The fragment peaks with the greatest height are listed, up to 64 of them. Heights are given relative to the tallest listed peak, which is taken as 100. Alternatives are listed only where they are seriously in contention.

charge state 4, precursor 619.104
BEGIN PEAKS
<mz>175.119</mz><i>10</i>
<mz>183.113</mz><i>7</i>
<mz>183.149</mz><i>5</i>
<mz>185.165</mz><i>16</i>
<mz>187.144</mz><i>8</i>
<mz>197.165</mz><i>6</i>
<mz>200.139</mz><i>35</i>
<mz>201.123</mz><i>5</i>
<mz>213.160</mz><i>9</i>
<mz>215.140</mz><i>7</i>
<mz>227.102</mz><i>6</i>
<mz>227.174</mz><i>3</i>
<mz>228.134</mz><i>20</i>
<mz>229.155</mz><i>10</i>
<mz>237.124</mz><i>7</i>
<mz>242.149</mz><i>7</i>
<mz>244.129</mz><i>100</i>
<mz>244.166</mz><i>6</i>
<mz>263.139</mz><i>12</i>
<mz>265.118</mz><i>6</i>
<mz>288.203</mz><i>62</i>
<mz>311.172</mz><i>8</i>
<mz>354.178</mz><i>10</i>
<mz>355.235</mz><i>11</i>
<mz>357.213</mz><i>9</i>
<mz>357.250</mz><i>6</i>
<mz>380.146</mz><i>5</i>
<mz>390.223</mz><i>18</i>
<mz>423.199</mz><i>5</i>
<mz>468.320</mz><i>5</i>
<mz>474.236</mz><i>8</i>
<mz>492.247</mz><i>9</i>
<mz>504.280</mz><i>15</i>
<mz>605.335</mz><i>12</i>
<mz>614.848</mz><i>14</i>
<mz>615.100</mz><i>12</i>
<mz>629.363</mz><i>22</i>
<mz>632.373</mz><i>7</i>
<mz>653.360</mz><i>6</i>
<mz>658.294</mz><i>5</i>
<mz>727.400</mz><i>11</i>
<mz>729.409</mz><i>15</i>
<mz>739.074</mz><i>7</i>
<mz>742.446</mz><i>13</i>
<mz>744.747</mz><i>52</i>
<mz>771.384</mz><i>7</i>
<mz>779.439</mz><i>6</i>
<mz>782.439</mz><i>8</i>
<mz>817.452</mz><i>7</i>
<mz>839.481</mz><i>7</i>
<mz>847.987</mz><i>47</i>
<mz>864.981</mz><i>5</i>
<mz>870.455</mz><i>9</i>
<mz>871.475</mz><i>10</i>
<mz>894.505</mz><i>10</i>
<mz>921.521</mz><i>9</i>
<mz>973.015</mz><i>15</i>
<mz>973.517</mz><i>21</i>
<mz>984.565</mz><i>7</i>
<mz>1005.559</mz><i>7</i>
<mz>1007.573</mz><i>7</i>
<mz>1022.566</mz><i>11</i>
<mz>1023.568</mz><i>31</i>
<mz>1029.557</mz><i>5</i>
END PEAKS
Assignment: KLPFQRLVREIAQDFKTDLR
How sure: high, 90%
Molecular formula: C112H185N33O30
Calculated mass: 2472.3965 Da
Matched intensity: 48%
Residues whose order the peaks leave open: P3-D14, T17-D18
Labelled peaks:
BEGIN PEAKS
<mz>175.119</mz><i>10</i> <y1>
<mz>183.113</mz><i>7</i> <n/a>
<mz>183.149</mz><i>5</i> <n/a>
<mz>185.165</mz><i>16</i> <internal-LV-CO>
<mz>187.144</mz><i>8</i> <n/a>
<mz>197.165</mz><i>6</i> <n/a>
<mz>200.139</mz><i>35</i> <n/a>
<mz>201.123</mz><i>5</i> <n/a>
<mz>213.160</mz><i>9</i> <internal-LV>
<mz>215.140</mz><i>7</i> <n/a>
<mz>227.102</mz><i>6</i> <n/a>
<mz>227.174</mz><i>3</i> <n/a>
<mz>228.134</mz><i>20</i> <n/a>
<mz>229.155</mz><i>10</i> <n/a>
<mz>237.124</mz><i>7</i> <n/a>
<mz>242.149</mz><i>7</i> <n/a>
<mz>244.129</mz><i>100</i> <y4-NH3²⁺>
<mz>244.166</mz><i>6</i> <n/a>
<mz>263.139</mz><i>12</i> <n/a>
<mz>265.118</mz><i>6</i> <n/a>
<mz>288.203</mz><i>62</i> <y2>
<mz>311.172</mz><i>8</i> <n/a>
<mz>354.178</mz><i>10</i> <n/a>
<mz>355.235</mz><i>11</i> <n/a>
<mz>357.213</mz><i>9</i> <n/a>
<mz>357.250</mz><i>6</i> <n/a>
<mz>380.146</mz><i>5</i> <n/a>
<mz>390.223</mz><i>18</i> <y6²⁺>
<mz>423.199</mz><i>5</i> <n/a>
<mz>468.320</mz><i>5</i> <n/a>
<mz>474.236</mz><i>8</i> <n/a>
<mz>492.247</mz><i>9</i> <internal-DFKT>
<mz>504.280</mz><i>15</i> <y4>
<mz>605.335</mz><i>12</i> <n/a>
<mz>614.848</mz><i>14</i> <precursor-NH3⁴⁺>
<mz>615.100</mz><i>12</i> <precursor-NH3⁴⁺+i>
<mz>629.363</mz><i>22</i> <n/a>
<mz>632.373</mz><i>7</i> <y5>
<mz>653.360</mz><i>6</i> <n/a>
<mz>658.294</mz><i>5</i> <n/a>
<mz>727.400</mz><i>11</i> <n/a>
<mz>729.409</mz><i>15</i> <b18³⁺>
<mz>739.074</mz><i>7</i> <n/a>
<mz>742.446</mz><i>13</i> <n/a>
<mz>744.747</mz><i>52</i> <y18³⁺>
<mz>771.384</mz><i>7</i> <n/a>
<mz>779.439</mz><i>6</i> <y6>
<mz>782.439</mz><i>8</i> <y19³⁺>
<mz>817.452</mz><i>7</i> <n/a>
<mz>839.481</mz><i>7</i> <b14-NH3²⁺>
<mz>847.987</mz><i>47</i> <b14²⁺>
<mz>864.981</mz><i>5</i> <n/a>
<mz>870.455</mz><i>9</i> <n/a>
<mz>871.475</mz><i>10</i> <n/a>
<mz>894.505</mz><i>10</i> <n/a>
<mz>921.521</mz><i>9</i> <b15²⁺>
<mz>973.015</mz><i>15</i> <n/a>
<mz>973.517</mz><i>21</i> <n/a>
<mz>984.565</mz><i>7</i> <n/a>
<mz>1005.559</mz><i>7</i> <n/a>
<mz>1007.573</mz><i>7</i> <n/a>
<mz>1022.566</mz><i>11</i> <n/a>
<mz>1023.568</mz><i>31</i> <n/a>
<mz>1029.557</mz><i>5</i> <n/a>
END PEAKS
Another precursor seems to contribute: NGLNQMIVIELGTNPLK, 3+, precursor 618.68. Ions: y3 (357.250), y6 (629.363), b6 (658.294), y7 (742.446), b7 (771.384), b8 (870.455), y9 (984.565)

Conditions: organism=Homo sapiens. enzyme=trypsin. Peptides were fragmented with HCD.